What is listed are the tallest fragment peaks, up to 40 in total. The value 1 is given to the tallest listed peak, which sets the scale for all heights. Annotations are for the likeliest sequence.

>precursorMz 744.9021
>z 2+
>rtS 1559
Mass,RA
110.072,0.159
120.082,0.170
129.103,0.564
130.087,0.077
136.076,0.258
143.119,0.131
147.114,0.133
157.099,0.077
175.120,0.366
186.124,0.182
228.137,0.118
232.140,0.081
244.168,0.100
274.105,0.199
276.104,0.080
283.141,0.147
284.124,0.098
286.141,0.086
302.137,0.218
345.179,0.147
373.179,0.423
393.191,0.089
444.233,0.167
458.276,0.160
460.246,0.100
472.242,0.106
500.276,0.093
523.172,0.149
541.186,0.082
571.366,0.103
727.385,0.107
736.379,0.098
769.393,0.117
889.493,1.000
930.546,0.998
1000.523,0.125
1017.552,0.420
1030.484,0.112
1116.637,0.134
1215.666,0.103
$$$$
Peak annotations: Imm-Y at 136.076 | y1 at 175.120 | int(VQ) at 228.137 | int(SDA) at 274.105 | b3-18 at 284.124 | int(DAV) at 286.141 | b3 at 302.137 | a4 at 345.179 | b4 at 373.179 | b5 at 472.242 | precursor-17^2+ at 736.379 | y7 at 889.493 | y8-17 at 1000.523 | y8 at 1017.552
Rank 1: VSDAVQPNNYLIR (0.90)
Mods: none
Chemical formula: C65H105N19O21
From protein: Plakophilin-4 (PKP4, Q99569)
Position in protein: 105-117
Organism: Homo sapiens
Neutral mass: 1487.790 Da

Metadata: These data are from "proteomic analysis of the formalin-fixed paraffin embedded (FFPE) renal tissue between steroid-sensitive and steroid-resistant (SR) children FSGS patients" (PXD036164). Source species: Homo sapiens. Pediatric focal segmental glomerulosclerosis patients were compared by steroid response to find proteins and pathways linked to steroid resistance. Formalin-fixed paraffin-embedded renal biopsies from steroid-sensitive and steroid-resistant patients were profiled by label-free LC-MS/MS proteomics. Recorded for this sample: material: kidney biopsy, formalin-fixed paraffin-embedded; clinical group: focal segmental glomerulosclerosis (children). Digest: trypsin. Run on Q Exactive HF, fragmented with HCD.